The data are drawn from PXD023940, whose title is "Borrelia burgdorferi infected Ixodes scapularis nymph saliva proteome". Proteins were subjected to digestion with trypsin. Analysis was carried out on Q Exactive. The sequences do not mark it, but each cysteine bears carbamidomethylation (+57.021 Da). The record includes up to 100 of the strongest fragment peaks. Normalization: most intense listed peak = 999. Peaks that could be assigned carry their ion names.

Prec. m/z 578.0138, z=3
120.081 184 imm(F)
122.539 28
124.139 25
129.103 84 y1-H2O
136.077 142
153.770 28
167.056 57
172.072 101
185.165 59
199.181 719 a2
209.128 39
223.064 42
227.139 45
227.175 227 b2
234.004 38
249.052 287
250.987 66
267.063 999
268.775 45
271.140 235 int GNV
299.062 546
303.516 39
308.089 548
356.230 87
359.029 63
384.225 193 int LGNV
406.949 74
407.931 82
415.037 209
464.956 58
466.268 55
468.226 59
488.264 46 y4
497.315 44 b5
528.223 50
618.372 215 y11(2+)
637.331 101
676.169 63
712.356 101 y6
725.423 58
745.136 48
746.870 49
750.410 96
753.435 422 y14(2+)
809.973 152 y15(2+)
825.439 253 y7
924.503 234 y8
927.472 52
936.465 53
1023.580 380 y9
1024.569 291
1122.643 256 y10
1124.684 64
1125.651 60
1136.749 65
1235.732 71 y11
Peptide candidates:
- LLGNVLVVVLSHHFGK	99%
Mods: none; Molecular formula: C82H134N22O19; Monoisotopic mass: 1731.0196 Da; Explained intensity: 44%; Bonds covered: 9 of 15; Measured neutral mass: 1731.020 Da; Residues whose order the peaks leave open: G3-V5, S11-H12, H13-K16